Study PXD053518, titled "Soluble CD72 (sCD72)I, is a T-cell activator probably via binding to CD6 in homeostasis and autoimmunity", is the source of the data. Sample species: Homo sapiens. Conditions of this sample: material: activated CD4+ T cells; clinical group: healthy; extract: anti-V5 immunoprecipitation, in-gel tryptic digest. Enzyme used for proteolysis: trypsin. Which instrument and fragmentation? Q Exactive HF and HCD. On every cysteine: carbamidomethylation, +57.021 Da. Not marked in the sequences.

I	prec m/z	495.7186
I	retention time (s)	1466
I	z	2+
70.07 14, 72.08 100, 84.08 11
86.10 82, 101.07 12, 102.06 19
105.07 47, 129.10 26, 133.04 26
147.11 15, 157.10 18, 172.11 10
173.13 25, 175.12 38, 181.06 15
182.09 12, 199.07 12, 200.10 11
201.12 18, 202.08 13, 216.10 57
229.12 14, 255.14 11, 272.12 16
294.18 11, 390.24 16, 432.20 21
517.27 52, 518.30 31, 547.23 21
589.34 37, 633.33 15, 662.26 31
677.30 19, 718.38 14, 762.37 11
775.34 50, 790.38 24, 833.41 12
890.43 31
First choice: SQLDDCPR (prob. 0.99)
Modified residues: only the fixed ones
Formula: C38H63N13O16S
Theoretical neutral mass: 989.4236 Da
Intensity explained: 37%
Backbone bonds with an ion: 5 of 7
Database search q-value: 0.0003
Taxon: Homo sapiens
Measured neutral mass: 989.423 Da
Stretches of unproven order: S1-Q2, C6-P7
Explained peaks: imm. P (70.07) | imm. L/I (86.10) | imm. Q (101.07) | imm. C(cam) (133.04) | y1 (175.12) | b2-NH3 (199.07) | b2 (216.10) | y2-NH3 (255.14) | y3 (432.20) | y4 (547.23) | y5 (662.26) | y6 (775.34)